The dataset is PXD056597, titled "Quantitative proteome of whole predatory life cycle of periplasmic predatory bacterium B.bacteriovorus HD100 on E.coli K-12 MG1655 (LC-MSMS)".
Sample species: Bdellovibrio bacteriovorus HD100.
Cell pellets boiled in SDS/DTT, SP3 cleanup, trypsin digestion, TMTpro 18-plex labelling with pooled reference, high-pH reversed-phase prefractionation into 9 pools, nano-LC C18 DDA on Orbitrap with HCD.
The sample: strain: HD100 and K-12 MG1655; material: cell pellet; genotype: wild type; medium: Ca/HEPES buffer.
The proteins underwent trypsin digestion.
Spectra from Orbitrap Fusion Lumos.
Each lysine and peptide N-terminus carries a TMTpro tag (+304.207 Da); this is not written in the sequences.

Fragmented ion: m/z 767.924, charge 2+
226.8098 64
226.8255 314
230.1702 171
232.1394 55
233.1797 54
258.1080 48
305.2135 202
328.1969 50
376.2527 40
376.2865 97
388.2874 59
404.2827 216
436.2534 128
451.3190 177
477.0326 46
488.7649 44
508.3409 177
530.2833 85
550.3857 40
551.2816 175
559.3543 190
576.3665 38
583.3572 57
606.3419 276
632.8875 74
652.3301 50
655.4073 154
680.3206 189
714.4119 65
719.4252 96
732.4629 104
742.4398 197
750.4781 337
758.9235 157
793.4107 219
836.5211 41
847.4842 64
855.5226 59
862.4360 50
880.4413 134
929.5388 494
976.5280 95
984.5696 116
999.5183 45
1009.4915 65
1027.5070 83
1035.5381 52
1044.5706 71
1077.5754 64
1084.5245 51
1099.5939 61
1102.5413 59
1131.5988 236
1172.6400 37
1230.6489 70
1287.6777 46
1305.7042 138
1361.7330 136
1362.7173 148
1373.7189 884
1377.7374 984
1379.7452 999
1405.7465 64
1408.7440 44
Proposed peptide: MDELSFGK
How sure: confident
Molecular formula: C56[13C]14H113N11[15N]4O20S
Monoisotopic mass: 1533.8358 Da
Matched intensity: 25%
Bonds covered: 7 of 7
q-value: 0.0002
Source protein: Helicase (hrpB, Q6MIP3)
Residues: 343-350
Measured neutral mass: 1533.833 Da
Fragment matches:
226.8098 64 unassigned
226.8255 314 unassigned
230.1702 171 unassigned
232.1394 55 unassigned
233.1797 54 unassigned
258.1080 48 unassigned
305.2135 202 intact tag
328.1969 50 unassigned
376.2527 40 unassigned
376.2865 97 unassigned
388.2874 59 unassigned
404.2827 216 unassigned
436.2534 128 b1
451.3190 177 y1
477.0326 46 unassigned
488.7649 44 unassigned
508.3409 177 y2
530.2833 85 unassigned
550.3857 40 unassigned
551.2816 175 b2
559.3543 190 unassigned
576.3665 38 unassigned
583.3572 57 unassigned
606.3419 276 unassigned
632.8875 74 unassigned
652.3301 50 a3
655.4073 154 y3
680.3206 189 b3
714.4119 65 unassigned
719.4252 96 unassigned
732.4629 104 unassigned
742.4398 197 y4
750.4781 337 unassigned
758.9235 157 parent-H2O 2+
793.4107 219 b4
836.5211 41 unassigned
847.4842 64 unassigned
855.5226 59 y5
862.4360 50 b5-H2O
880.4413 134 b5
929.5388 494 unassigned
976.5280 95 unassigned
984.5696 116 y6
999.5183 45 a6
1009.4915 65 b6-H2O
1027.5070 83 b6
1035.5381 52 unassigned
1044.5706 71 unassigned
1077.5754 64 unassigned
1084.5245 51 b7
1099.5939 61 y7
1102.5413 59 unassigned
1131.5988 236 unassigned
1172.6400 37 unassigned
1230.6489 70 unassigned
1287.6777 46 unassigned
1305.7042 138 unassigned
1361.7330 136 unassigned
1362.7173 148 unassigned
1373.7189 884 unassigned
1377.7374 984 unassigned
1379.7452 999 unassigned
1405.7465 64 unassigned
1408.7440 44 unassigned
Likely interfering peptide: VSDLQETLIGR (2+), giving y2 232.1394, y5 559.3543, b3 606.3419, b4 719.4252, b5 847.4842, y8 929.5388, b6 976.5280, y9 1044.5706, b7 1077.5754, y10 1131.5988